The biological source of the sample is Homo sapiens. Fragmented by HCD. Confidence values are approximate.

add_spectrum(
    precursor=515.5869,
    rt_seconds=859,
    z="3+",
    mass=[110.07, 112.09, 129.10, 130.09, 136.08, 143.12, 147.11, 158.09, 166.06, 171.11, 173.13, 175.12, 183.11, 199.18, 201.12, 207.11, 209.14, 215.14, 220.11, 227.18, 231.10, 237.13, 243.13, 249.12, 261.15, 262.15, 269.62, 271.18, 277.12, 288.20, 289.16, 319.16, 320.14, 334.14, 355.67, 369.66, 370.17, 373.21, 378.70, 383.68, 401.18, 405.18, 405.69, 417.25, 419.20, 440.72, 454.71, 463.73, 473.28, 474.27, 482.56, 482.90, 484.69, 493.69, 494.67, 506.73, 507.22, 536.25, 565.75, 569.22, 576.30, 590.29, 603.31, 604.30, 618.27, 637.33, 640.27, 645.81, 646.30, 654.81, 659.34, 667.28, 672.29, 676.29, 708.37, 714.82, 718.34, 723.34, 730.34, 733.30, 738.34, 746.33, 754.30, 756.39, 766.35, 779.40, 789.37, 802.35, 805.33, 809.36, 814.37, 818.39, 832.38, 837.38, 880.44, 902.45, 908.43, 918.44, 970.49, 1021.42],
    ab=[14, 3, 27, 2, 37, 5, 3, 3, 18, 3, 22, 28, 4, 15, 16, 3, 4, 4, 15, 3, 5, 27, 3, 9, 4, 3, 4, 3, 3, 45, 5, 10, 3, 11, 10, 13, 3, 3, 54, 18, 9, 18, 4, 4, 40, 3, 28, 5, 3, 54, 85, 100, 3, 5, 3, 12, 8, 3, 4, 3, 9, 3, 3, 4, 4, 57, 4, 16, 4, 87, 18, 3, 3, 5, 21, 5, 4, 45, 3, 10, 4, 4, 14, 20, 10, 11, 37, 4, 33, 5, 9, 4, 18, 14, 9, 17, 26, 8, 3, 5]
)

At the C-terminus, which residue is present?
The residue is arginine (R).

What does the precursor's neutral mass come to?
The expression (m/z − 1.00728) × 3 evaluates to 1543.739 Da.

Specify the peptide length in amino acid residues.
Peptide length = 13 residues.

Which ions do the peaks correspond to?
y1 +R (175.12) | y2 +L (288.20) | y3 +E (417.25) | y4 +G (474.27) | y5 +Y (637.33) | y6 +A (708.37) | y7 +A (779.40) | y10 2+ +RDE (590.29) | y11 2+ +E (654.81) | y12 2+ +H (723.34) | y12 3+ (482.56) | b2 +VH (237.13) | b6 (766.35) | b6 2+ (383.68) | b7 +A (837.38) | b7 2+ (419.20) | b8 +A (908.43) | b8 2+ (454.71) | b9 2+ +Y (536.25) | y1-NH3 (158.09) | y2-NH3 (271.18) | y11-H2O 2+ (645.81) | y11-NH3 2+ (646.30) | y12-NH3 2+ (714.82) | a2 (209.14) | int. EL-CO (215.14) | int. EL (243.13) | int. ERD (401.18) | immonium H (110.07) | immonium R-NH3 (112.09) | immonium Y (136.08) | y12 3+ M+1 (482.90)

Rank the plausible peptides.
VHERDEAAYGELR
Confidence: 99%